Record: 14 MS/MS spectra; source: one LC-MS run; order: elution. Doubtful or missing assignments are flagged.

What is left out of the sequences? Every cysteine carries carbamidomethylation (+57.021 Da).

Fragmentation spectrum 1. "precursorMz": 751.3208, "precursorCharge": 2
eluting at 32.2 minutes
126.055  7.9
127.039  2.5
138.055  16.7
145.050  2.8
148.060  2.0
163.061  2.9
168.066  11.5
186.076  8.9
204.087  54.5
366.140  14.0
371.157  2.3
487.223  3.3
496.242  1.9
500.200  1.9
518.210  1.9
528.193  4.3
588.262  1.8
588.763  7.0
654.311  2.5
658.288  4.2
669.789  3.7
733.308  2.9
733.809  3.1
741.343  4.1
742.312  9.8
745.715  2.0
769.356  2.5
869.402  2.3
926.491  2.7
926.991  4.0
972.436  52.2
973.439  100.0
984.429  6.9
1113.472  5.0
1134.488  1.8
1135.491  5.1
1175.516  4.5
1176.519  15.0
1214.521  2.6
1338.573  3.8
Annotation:
371.157,b4-H2O
496.242,y4
500.200,b5-H2O
518.210,b5
654.311,y6
658.288,y12^2
741.343,y7
742.312,parent-H2O^2
869.402,y8
984.429,y9
1113.472,y10
1214.521,y11
Sequence: ADTTEDQSGTSFDK - fairly high
Molecular formula: C60H92N16O29

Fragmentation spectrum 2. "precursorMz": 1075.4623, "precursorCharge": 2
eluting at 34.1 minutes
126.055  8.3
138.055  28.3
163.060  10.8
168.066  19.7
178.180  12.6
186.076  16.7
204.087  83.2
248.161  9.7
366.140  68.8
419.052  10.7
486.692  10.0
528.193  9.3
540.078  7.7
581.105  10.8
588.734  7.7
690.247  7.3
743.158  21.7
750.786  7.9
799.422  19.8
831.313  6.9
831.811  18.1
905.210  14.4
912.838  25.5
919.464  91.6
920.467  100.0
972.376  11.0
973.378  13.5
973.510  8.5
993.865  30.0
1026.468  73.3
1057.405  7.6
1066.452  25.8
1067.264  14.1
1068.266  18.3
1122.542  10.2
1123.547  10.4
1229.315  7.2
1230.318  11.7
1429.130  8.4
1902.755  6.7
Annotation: none made
Sequence: no reliable match

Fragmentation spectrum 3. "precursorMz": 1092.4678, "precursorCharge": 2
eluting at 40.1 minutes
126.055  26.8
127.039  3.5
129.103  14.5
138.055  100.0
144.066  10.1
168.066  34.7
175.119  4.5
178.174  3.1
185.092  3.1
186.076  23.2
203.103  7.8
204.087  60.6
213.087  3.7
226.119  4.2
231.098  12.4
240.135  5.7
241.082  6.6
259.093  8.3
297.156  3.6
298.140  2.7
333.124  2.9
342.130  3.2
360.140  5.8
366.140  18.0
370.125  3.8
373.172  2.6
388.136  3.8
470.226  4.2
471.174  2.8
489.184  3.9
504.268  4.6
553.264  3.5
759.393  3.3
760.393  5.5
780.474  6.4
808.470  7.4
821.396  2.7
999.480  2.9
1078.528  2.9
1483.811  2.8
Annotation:
175.119,y1
Sequence: AGN[Deamidated]EKEEGETADTVGCCSLR - very low

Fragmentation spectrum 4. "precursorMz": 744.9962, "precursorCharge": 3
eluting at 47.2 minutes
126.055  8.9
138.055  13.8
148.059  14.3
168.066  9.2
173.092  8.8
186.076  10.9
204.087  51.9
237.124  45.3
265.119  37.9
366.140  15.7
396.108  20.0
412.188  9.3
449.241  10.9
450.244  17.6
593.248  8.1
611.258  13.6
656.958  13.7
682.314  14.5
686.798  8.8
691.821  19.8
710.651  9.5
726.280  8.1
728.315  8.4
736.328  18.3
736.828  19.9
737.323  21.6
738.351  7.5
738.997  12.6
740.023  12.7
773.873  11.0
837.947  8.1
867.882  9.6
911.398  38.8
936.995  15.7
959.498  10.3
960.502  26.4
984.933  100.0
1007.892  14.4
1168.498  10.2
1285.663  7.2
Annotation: none made
Sequence: no reliable match

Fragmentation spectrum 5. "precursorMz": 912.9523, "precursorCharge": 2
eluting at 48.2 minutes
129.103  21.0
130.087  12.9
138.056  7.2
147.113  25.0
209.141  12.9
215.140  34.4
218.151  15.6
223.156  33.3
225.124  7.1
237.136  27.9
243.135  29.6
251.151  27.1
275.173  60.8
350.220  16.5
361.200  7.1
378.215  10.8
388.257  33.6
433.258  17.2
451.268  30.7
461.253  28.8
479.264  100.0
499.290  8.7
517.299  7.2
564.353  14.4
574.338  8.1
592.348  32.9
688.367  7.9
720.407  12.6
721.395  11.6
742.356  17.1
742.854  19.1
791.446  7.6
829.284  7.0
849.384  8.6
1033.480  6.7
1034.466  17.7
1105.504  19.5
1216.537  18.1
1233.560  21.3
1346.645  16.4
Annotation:
129.103,y1-H2O
130.087,y1-NH3
147.113,y1
209.141,internal VH-CO
215.140,a2
218.151,y2
223.156,internal HI-CO
225.124,b2-H2O
237.136,internal VH
243.135,b2
251.151,internal HI
275.173,y3
350.220,internal IVH
388.257,y4
451.268,a4
461.253,b4-H2O
479.264,b4
517.299,y5
564.353,a5
574.338,b5-H2O
592.348,b5
720.407,b6
742.356,y14^2
742.854,y14^2 M+1
791.446,b7
849.384,y8
1034.466,y10
1105.504,y11
1216.537,y12-NH3
1233.560,y12
1346.645,y13
Sequence: EIVHIQAGQCGN[Deamidated]Q[Deamidated]IGAK - medium; else EIVHIQAGQ[Deamidated]CGNQ[Deamidated]IGAK - very low
Too few site-determining ions to place the modification firmly.

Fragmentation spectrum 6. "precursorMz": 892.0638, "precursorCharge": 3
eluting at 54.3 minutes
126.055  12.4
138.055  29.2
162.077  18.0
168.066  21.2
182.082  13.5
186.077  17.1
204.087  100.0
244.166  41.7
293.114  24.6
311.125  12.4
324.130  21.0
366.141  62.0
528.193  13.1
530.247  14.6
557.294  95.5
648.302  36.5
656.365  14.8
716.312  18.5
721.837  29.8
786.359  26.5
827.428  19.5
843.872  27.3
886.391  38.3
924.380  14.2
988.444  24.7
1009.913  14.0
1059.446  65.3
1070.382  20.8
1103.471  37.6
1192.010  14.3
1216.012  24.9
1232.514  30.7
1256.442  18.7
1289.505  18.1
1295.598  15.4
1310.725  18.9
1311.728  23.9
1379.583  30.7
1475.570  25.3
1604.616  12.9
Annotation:
244.166,y2
557.294,y5
648.302,b11^2
656.365,y6
721.837,b12^2
786.359,b13^2
843.872,b14^2
886.391,parent-NH3^3
988.444,y9
1009.913,b17^2
1059.446,b18^2
1103.471,y10
1192.010,y21^2
1216.012,b21^2
1232.514,y11
1295.598,b11
1379.583,y12
Sequence: YKDSAQKDDMIFEDCGN[Deamidated]VPSEPK - fairly high
Molecular formula: C113H172N28O43S2

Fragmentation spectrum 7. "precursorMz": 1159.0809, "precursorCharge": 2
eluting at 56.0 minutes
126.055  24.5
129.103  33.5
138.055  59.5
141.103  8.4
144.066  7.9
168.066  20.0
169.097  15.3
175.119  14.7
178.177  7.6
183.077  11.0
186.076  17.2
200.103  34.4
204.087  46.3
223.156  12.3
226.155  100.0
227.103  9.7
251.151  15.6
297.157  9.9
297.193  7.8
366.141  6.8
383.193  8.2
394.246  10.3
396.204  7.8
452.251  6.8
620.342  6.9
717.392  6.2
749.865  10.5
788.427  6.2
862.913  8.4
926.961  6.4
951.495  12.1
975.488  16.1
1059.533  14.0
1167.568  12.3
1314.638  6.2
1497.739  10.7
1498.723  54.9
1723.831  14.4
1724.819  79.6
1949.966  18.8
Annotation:
141.103,internal PA-CO
169.097,internal PA
175.119,y1
183.077,b2-NH3
200.103,b2
226.155,internal PK
227.103,internal PE
297.157,b3
297.193,internal APK
394.246,internal PAPK
452.251,internal PKPE
620.342,internal PAPKPE
717.392,y6
749.865,y13^2
788.427,y7
862.913,y15^2
926.961,y16^2
951.495,y8
975.488,y17^2
1059.533,y19^2
1167.568,y10
1314.638,y11
1498.723,y13
1724.819,y15
1949.966,y17
Sequence: AQPAPKPEPSFSEYASVQVQ[Deamidated]R - low; else AQPAPKPEPSFSEYASVQ[Deamidated]VQR - low
Too few site-determining ions to place the modification firmly.

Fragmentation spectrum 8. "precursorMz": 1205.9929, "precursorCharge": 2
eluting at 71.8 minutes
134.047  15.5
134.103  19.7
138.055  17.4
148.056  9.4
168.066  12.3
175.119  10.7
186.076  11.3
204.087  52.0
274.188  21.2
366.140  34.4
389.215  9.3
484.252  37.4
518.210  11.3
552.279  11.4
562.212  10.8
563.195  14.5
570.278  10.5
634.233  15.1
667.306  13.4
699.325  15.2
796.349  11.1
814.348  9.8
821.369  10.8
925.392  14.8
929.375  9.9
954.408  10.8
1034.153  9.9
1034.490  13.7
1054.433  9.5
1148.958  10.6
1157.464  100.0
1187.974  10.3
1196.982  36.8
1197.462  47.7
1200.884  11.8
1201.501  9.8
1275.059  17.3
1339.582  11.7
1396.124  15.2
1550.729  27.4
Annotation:
134.047,y1
563.195,y6
634.233,y7
1196.982,parent-H2O^2
1197.462,parent-NH3^2
Sequence: DNLTLWTSDTQ[Deamidated]GDEAEAGEGGEN[Deamidated] - very low; else DN[Deamidated]LTLWTSDTQGDEAEAGEGGEN[Deamidated] - very low
Too few site-determining ions to place the modification firmly.

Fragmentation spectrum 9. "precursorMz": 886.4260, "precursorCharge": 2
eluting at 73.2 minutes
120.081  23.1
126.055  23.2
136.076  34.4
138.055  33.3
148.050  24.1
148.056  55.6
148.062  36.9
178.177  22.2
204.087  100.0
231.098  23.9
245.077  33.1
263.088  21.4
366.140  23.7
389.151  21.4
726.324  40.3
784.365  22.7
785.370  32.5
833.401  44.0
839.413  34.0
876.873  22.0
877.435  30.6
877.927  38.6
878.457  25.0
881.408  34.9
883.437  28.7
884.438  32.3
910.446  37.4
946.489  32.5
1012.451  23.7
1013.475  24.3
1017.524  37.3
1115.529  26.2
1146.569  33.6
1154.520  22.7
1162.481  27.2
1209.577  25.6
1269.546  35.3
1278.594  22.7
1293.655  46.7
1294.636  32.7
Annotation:
120.081,imm. F
136.076,imm. Y
833.401,y7
946.489,y8
1017.524,y9
1146.569,y10
Sequence: YSEVFEAIN[Deamidated]ITNNEK - low; else YSEVFEAINITN[Deamidated]NEK - very low; else YSEVFEAINITNN[Deamidated]EK - very low
Too few site-determining ions to place the modification firmly.

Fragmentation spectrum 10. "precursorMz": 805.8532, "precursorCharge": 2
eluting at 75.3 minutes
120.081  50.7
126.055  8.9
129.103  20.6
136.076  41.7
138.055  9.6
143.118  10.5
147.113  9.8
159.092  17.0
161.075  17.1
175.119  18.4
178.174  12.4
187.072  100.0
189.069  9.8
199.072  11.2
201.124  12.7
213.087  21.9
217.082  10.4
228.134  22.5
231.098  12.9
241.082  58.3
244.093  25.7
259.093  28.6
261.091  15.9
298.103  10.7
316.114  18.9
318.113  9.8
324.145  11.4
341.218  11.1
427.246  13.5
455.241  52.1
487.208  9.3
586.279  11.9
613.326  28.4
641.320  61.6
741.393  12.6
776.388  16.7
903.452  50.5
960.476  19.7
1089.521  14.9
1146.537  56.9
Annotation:
120.081,imm. F
136.076,imm. Y
159.092,imm. W
161.075,internal GM-CO
187.072,y2-H2O
189.069,internal GM
231.098,internal EE-CO
241.082,internal EE-H2O
244.093,internal GEG
259.093,internal EE
261.091,internal ME
316.114,y3-H2O
318.113,internal EGM
324.145,internal HW
427.246,a4
455.241,b4
487.208,internal HWY
586.279,internal VHWY
613.326,a5
641.320,b5
903.452,b7
960.476,b8
1089.521,b9
1146.537,b10
Sequence: AFVHWYVGEGMEEG - fairly high
Molecular formula: C74H99N17O22S

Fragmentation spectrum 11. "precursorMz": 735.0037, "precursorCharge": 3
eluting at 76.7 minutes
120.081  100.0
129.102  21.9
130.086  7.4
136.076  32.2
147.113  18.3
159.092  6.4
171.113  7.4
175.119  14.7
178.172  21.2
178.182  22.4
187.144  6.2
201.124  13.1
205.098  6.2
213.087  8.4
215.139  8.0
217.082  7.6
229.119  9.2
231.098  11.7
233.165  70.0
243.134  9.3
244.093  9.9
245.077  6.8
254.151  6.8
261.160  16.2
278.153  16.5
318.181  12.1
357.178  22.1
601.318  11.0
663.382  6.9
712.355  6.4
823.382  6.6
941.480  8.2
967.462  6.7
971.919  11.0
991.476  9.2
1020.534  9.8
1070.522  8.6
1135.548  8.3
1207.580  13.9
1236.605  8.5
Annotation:
120.081,imm. F
159.092,imm. W
175.119,y1
663.382,y5
1020.534,y9
1135.548,y10
1236.605,y11
Sequence: VQVFCDMSTDGGGWIVFQ[Deamidated]R - medium; else QCRCTVYFEGPRCEVNK - very low
Different peptides fit this precursor.

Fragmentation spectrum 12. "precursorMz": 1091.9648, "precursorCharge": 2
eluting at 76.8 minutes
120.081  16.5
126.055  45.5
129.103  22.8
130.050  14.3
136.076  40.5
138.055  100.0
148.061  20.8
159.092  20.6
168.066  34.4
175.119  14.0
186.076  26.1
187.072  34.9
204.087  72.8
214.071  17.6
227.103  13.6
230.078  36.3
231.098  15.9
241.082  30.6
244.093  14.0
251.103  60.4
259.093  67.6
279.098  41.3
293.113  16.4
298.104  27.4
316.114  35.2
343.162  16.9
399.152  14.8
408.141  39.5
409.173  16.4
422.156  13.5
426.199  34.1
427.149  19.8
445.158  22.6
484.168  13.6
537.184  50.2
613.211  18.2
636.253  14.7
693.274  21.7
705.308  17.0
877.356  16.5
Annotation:
129.103,y1-H2O
159.092,imm. W
230.078,b2
343.162,b3
426.199,b4-H2O
705.308,y6
877.356,y8
Sequence: DNLTLWTSDMQ[Deamidated]GDGEEQ[Deamidated]NK - very low; else DNLTLWTSDMQ[Deamidated]GDGEEQN[Deamidated]K - very low; else DNLTLWTSDMQGDGEEQ[Deamidated]NK selected as M+1 - very low

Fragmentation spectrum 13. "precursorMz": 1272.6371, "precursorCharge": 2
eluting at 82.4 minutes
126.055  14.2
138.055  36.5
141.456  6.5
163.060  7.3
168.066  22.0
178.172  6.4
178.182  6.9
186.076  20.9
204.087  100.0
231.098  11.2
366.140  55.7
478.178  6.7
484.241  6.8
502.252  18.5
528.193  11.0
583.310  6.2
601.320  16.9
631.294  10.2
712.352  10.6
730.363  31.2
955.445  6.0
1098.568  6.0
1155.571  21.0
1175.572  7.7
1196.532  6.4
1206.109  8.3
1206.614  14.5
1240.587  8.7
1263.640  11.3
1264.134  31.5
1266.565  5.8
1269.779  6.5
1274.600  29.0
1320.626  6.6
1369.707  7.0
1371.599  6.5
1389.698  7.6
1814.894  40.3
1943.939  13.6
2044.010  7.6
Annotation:
478.178,y4
484.241,b5-H2O
502.252,b5
583.310,b6-H2O
601.320,b6
712.352,b7-H2O
730.363,b7
955.445,y8
1098.568,b20^2
1155.571,y10
1175.572,b11
1206.109,b22^2
1206.614,b22^2 M+1
1263.640,parent-H2O^2
1264.134,parent-NH3^2
1369.707,y12
1389.698,b13
1814.894,y16
1943.939,y17
Sequence: VSDTVVEPYNATLSIHQLVENTD - fairly high
Molecular formula: C110H174N28O41

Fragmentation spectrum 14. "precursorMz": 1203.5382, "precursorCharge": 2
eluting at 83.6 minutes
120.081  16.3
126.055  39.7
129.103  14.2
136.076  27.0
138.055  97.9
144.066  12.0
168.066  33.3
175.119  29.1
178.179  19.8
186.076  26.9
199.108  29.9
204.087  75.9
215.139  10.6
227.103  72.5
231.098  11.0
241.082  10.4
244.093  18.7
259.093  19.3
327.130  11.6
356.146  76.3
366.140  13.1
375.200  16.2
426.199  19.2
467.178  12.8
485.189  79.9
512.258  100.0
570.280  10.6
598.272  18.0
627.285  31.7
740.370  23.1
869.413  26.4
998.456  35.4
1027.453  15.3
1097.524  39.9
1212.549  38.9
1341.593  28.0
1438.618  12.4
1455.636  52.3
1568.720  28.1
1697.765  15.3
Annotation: none made
Sequence: not identified

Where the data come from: The sample: organism: Mus musculus; material: brain; treatment: sialidase. Proteolysis: trypsin. The fragmentation method was HCD, and the measurements were made on Orbitrap Fusion Lumos.